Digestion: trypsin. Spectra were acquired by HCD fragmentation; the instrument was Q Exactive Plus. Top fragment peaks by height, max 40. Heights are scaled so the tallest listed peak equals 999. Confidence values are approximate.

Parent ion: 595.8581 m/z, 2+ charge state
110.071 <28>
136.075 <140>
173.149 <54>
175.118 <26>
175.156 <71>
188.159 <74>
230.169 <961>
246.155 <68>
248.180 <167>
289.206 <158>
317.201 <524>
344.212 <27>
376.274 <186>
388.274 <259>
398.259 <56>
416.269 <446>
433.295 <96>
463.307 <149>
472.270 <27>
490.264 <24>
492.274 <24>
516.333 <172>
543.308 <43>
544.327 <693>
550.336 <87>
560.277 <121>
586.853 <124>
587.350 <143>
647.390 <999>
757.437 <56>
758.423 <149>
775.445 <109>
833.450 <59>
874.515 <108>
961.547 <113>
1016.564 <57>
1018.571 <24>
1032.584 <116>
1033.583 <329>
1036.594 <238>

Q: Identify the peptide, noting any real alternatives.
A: [TMT6plex]-SVQPSSK[TMT6plex] (prob. 0.99)

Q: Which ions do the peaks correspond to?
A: whole tag 230.169; a1 289.206; b1 317.201; y1 376.274; a2 388.274; b2-H2O 398.259; b2 416.269; y2 463.307; a3 516.333; b3 544.327; y3 550.336; p-H2O^2 586.853; p-NH3^2 587.350; y4 647.390; y5-H2O 757.437; y5-NH3 758.423; y5 775.445; y6 874.515

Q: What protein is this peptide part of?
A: Protocadherin 18 (Pcdh18, Q8VHR0), residues 1077 to 1083 (other genes whose proteins hold it: 2).

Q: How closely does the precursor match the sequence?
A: The calculated m/z equals 595.8609; accordingly, the error equals -4.7 ppm.

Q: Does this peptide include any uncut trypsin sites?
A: Count: 0.

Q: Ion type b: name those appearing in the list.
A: b1, b2 and b3.